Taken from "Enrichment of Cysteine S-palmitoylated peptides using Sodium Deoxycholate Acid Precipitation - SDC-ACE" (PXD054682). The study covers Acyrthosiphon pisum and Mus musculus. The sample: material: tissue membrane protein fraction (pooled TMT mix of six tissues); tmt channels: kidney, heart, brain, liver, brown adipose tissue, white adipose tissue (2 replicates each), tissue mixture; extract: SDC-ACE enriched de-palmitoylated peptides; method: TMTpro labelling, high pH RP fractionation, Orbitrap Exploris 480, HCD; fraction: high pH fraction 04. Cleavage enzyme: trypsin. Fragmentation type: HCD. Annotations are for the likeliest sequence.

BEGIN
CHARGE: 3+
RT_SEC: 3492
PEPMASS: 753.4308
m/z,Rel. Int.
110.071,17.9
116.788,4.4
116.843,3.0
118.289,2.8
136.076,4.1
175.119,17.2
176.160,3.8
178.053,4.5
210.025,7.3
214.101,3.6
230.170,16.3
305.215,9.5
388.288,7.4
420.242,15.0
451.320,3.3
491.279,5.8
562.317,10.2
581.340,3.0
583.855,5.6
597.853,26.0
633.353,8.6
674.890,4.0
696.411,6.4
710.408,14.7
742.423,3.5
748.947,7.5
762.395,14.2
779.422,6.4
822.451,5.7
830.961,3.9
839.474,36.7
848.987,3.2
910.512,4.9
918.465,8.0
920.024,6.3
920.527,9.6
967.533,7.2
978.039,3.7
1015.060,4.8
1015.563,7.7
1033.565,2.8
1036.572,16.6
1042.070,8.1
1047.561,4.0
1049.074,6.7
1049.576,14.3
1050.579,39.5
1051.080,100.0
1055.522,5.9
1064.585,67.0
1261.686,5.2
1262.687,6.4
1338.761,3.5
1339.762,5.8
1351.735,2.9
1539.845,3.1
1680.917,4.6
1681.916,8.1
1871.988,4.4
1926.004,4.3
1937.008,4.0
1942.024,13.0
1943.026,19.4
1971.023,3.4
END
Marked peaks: 175.119 [y1]; 305.215 [cleaved tag]; 420.242 [b1]; 491.279 [b2]; 562.317 [b3]; 581.340 [y5-NH3]; 597.853 [b6++]; 633.353 [b4]; 674.890 [b8++]; 710.408 [b9++]; 742.423 [y7]; 748.947 [y12++]; 762.395 [b5]; 822.451 [y8-NH3]; 830.961 [b12++]; 839.474 [y8]; 848.987 [y14++]; 910.512 [y9]; 920.024 [y16++]; 920.527 [y16++ isotope]; 967.533 [y10]; 1047.561 [y11-NH3]; 1064.585 [y11]
Best hit: (+304.21)-DAAAEK(+304.21)PGAPGSPLNVR
Probability correct: 99%
Error: +1.3 ppm
Explained intensity: 42%
Cleavages seen: 12 of 16
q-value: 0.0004
Protein: Myomesin-3 (Myom3, A2ABU4)
Residues: 365-381
Organism: Mus musculus
Neutral mass: 2257.271 Da
Residues whose order the peaks leave open: G11-S12, P13-V16